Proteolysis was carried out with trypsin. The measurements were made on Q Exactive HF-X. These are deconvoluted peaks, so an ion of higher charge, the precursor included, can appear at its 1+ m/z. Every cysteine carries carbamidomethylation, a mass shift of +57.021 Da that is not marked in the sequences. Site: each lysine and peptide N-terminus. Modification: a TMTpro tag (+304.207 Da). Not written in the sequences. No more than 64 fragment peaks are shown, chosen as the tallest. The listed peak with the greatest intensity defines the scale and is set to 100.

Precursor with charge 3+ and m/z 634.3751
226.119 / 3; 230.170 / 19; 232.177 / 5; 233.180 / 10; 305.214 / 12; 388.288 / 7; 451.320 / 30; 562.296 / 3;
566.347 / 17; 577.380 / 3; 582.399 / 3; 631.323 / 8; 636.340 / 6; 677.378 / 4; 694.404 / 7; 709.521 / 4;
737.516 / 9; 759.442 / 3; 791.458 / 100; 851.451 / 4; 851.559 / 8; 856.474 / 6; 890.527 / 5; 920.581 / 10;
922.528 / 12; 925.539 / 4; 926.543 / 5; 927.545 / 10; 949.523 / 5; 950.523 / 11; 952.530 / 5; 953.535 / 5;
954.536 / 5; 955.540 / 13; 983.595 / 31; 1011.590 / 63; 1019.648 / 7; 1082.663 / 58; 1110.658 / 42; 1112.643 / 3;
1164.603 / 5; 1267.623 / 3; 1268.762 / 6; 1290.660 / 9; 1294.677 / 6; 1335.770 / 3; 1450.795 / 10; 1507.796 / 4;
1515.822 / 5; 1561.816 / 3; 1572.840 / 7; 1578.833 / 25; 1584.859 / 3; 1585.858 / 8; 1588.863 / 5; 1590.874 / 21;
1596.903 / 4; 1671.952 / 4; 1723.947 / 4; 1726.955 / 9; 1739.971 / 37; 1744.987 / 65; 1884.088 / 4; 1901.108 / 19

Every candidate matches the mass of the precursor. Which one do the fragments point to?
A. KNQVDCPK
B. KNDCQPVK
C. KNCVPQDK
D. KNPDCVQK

It is C, KNCVPQDK. How many b and y ions match? 6 for A, 5 for B, 12 for C and 5 for D.

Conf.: 99%
Labelled peaks: internal-PQ = 226.12, intact tag = 305.21, y1 = 451.32, y2 = 566.35, y3-NH3 = 677.38, y3 = 694.40, a1 = 709.52, b1 = 737.52, y4 = 791.46, b2 = 851.56, y5 = 890.53, a3 = 983.60, b3 = 1011.59, a4 = 1082.66, b4 = 1110.66, y7 = 1164.60, b6 = 1335.77, b7 = 1450.80, precursor = 1901.11